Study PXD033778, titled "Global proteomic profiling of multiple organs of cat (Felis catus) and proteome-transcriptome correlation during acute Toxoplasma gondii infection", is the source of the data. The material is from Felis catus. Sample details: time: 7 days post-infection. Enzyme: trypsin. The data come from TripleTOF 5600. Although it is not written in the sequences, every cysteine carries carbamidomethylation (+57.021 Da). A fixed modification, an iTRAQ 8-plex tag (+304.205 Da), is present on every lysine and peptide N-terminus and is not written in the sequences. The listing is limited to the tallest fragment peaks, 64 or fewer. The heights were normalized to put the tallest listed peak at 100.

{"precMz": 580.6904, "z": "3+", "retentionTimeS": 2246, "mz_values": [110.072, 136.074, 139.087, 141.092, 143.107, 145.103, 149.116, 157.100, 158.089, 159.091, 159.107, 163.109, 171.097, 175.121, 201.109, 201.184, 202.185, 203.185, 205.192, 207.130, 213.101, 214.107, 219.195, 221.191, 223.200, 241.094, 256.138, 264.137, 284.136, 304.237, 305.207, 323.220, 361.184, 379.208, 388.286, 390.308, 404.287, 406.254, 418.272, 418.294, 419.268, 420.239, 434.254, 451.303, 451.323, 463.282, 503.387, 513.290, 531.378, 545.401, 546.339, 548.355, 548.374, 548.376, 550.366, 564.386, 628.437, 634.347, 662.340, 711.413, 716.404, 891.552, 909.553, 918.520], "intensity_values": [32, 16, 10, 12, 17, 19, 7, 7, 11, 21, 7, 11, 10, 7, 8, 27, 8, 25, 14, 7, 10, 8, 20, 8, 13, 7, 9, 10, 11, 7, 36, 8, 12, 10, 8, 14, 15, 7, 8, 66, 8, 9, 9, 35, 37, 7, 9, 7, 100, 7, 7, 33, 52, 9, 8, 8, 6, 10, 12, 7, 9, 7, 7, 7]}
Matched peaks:
  531.38 b2
  418.29 b1
  548.37 y2
  451.32 y1
  159.09 immonium W
  390.31 a1
  503.39 a2
  891.55 b6-H2O
  909.55 b6
  918.52 y5
  628.44 b3
Ranking:
1. ILPPPSPWPK	almost certain
Modified residues: only the fixed ones | Theoretical neutral mass: 1739.0595 Da | Error: -5.8 ppm | Share of listed intensity explained: 34% | Bond coverage: 7 of 9 | Protein's organism: Felis catus | Residues the ladder does not order: P7-W8